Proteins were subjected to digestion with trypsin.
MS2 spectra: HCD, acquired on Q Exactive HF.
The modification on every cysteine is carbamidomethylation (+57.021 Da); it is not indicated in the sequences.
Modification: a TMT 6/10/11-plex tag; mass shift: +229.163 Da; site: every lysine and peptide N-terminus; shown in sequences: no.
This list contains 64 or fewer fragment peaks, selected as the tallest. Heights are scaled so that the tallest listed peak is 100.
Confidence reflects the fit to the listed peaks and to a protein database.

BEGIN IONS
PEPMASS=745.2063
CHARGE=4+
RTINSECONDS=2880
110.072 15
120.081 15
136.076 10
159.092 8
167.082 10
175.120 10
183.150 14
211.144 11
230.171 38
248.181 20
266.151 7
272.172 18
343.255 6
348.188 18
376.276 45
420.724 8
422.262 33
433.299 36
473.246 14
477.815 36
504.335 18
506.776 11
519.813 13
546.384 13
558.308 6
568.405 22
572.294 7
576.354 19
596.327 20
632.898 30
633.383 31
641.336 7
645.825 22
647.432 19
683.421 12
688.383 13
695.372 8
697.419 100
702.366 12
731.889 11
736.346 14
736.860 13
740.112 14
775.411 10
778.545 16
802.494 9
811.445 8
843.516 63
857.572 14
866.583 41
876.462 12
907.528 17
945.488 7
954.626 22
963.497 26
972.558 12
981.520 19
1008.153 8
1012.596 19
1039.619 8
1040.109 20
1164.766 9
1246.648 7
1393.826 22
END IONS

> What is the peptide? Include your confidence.
IGSSNSTSPSVPLKPLPPLTLGK
P(correct): 99%

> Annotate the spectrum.
y(1)	376.276
y(12)^2	866.583
tag ion	230.171
y(7)^2	477.815
y(2)	433.299
b(8)	963.497
internal PLK	568.405
y(7)	954.626
b(16)^2	1012.596
y(4)	647.432
b(14)^2	907.528
internal PLKPL	778.545
y(6)	857.572
y(3)	546.384
b(5)	688.383
b(7)	876.462
b(6)	775.411
y(9)	1164.766
y(15)^2	1008.153
b(11)	1246.648
b(8)-H2O	945.488
b(1)	343.255

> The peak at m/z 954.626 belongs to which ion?
mz=954.626; ion=y(7); description=the last 7 residues (PPLTLGK), charge 1+

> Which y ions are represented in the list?
y1, y2, y3, y4, y6, y7, y9, y12 and y15.

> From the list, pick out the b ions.
b1, b5, b6, b7, b8, b11, b14 and b16.